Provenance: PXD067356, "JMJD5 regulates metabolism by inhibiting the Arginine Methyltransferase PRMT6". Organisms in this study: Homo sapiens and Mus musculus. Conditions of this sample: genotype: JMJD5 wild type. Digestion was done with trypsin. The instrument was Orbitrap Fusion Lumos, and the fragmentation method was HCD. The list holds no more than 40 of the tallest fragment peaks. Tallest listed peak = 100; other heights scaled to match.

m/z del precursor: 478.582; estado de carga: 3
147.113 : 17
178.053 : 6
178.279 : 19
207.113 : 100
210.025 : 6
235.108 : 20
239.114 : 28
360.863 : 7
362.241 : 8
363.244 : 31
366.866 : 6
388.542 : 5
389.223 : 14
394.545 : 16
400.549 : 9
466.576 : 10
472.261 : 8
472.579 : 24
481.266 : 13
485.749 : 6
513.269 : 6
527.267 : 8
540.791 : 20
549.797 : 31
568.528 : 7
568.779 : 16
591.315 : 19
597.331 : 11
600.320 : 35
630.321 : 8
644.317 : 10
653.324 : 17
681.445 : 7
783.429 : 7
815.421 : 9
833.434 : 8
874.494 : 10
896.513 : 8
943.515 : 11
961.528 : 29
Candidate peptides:
#1 SFTHSSTFRVHK - 0.90
Modified residues: none; Molecular formula: C64H96N20O18; Protein: Zinc finger protein 552 (ZNF552, Q9H707); Location: 332-343; Neutral mass: 1432.724 Da; Stretches of unproven order: S1-F2, S6-H11
Marked peaks: y(1) 147.113; a(2) 207.113; b(2) 235.108; int. TH 239.114; y(9)+++ 366.866; y(10)+++ 400.549; y(8)-H2O++ 472.261; precursor-H2O+++ 472.579; y(8)++ 481.266; y(9)-H2O++ 540.791; y(9)++ 549.797; y(10)-H2O++ 591.315; y(10)++ 600.320; b(11)++ 644.317; y(7) 874.494; y(8)-H2O 943.515; y(8) 961.528